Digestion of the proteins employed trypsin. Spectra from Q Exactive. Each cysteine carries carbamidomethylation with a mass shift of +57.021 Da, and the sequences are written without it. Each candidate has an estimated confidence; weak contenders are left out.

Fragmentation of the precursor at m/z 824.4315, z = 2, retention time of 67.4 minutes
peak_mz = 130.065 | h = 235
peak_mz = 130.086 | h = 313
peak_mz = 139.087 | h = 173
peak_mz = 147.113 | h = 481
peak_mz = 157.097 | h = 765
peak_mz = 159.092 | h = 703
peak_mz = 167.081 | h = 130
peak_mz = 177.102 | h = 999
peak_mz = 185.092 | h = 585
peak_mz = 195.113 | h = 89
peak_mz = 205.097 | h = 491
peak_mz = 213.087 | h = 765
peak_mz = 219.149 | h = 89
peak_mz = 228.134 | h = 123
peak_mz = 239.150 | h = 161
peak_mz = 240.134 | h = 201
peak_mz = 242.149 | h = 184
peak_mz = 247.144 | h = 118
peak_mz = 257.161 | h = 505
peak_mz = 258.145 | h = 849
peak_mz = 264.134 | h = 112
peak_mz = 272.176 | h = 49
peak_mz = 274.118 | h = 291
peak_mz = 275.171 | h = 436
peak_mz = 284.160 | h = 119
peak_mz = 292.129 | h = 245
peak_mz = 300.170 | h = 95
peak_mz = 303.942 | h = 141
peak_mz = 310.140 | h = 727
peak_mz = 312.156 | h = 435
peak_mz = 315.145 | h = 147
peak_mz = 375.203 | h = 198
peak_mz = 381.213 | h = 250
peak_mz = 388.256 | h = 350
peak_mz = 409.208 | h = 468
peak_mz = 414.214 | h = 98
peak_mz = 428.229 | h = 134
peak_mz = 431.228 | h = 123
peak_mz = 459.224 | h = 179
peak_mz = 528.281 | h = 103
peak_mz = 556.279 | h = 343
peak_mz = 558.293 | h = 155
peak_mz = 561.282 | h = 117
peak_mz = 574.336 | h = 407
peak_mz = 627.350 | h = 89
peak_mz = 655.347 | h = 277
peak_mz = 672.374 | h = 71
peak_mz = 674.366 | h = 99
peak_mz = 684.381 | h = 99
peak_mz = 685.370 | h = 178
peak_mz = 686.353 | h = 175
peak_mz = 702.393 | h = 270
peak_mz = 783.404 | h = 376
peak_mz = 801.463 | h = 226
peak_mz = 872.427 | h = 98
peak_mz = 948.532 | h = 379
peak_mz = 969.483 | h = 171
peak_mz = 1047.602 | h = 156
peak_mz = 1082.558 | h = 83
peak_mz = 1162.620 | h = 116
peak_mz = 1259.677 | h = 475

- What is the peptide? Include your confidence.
  GFSPPDVFVQWLQK
Assignment confidence: 0.99

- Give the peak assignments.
  147.113 -> y1+ | 275.171 -> y2+ | 388.256 -> y3+ | 574.336 -> y4+ | 702.393 -> y5+ | 801.463 -> y6+ | 948.532 -> y7+ | 1047.602 -> y8+ | 1162.620 -> y9+ | 1259.677 -> y10+ | 205.097 -> b2+ | 292.129 -> b3+ | 130.086 -> y1-NH3+ | 257.161 -> y2-H2O+ | 258.145 -> y2-NH3+ | 685.370 -> y5-NH3+ | 274.118 -> b3-H2O+ | 177.102 -> a2+ | 264.134 -> a3+ | 157.097 -> internal SP-CO | 167.081 -> internal SP-H2O | 185.092 -> internal SP | 195.113 -> internal PP | 213.087 -> internal PD | 219.149 -> internal VF-CO | 228.134 -> internal VQ | 242.149 -> internal LQ | 247.144 -> internal VF | 272.176 -> internal WL-CO | 300.170 -> internal WL | 310.140 -> internal PPD | 312.156 -> internal PDV | 315.145 -> internal QW | 375.203 -> internal FVQ | 409.208 -> internal PPDV | 414.214 -> internal VQW | 428.229 -> internal QWL | 459.224 -> internal PDVF | 556.279 -> internal PPDVF | 558.293 -> internal PDVFV | 561.282 -> internal FVQW | 655.347 -> internal PPDVFV | 686.353 -> internal PDVFVQ | 159.092 -> imm(W)

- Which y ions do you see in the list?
  y1, y2, y3, y4, y5, y6, y7, y8, y9 and y10.